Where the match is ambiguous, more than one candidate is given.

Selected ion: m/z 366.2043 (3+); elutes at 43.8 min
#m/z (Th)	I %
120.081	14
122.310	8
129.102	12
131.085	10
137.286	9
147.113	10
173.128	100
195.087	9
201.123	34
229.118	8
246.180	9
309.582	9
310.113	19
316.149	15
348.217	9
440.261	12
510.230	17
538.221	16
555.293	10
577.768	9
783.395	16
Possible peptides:
1) ISLDIDGHVK, 99%
Modifications: none; Chemical formula: C48H81N13O16; Theoretical neutral mass: 1095.5924 Da; Error: -1.2 ppm; Share of listed intensity explained: 72%; Backbone bonds with an ion: 6 of 9; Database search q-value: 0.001; Protein: Probable glucan 1,3-beta-glucosidase A (exgA, Q4WK60); Stretches of unproven order: I1-S2, D4-I5, G7-H8
Peak identities: 129.10 y1-H2O; 147.11 y1; 173.13 a2; 195.09 internal-GH; 201.12 b2; 229.12 internal-LD; 246.18 y2; 310.11 internal-DGH; 316.15 internal-SLD; 440.26 y4; 555.29 y5; 783.40 y7

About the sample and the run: Enzyme used for proteolysis: trypsin. Instrument for these spectra: Q Exactive HF.